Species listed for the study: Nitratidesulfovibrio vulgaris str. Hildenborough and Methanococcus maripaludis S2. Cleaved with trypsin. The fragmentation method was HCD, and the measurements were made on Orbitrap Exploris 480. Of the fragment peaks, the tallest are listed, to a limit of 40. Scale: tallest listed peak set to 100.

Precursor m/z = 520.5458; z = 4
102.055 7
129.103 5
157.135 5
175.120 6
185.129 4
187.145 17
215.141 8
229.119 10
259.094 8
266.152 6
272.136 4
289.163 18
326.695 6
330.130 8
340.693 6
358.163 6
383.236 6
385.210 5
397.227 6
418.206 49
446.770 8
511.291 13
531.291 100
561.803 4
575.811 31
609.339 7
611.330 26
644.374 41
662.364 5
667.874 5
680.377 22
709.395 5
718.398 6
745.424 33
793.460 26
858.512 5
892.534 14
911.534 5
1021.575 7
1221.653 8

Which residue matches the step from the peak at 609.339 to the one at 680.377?
Difference 71.038, in line with alanine (A) (residue mass 71.037).

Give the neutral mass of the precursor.
2078.154 Da, found by subtracting 1.00728 from the m/z and multiplying the difference by 4.

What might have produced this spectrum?
KHETLAIVEEALTIIENR [confident, 99%]

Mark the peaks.
* 102.06 = imm E
* 157.14 = internal LA-CO
* 175.12 = y1
* 185.13 = internal LA
* 187.15 = internal TL-CO
* 215.14 = internal TL
* 229.12 = internal VE
* 259.09 = internal EE
* 266.15 = y4 2+
* 272.14 = y2-NH3
* 289.16 = y2
* 330.13 = internal EEA
* 340.69 = b6 2+
* 358.16 = internal VEE
* 418.21 = y3
* 446.77 = b8 2+
* 511.29 = b9 2+
* 531.29 = y4
* 575.81 = b10 2+
* 609.34 = b5
* 611.33 = b11 2+
* 644.37 = y5
* 662.36 = b6-H2O
* 667.87 = b12 2+
* 680.38 = b6
* 709.40 = b13-H2O 2+
* 718.40 = b13 2+
* 745.42 = y6
* 793.46 = b7
* 858.51 = y7
* 892.53 = b8
* 911.53 = y8-H2O
* 1021.58 = b9
* 1221.65 = b11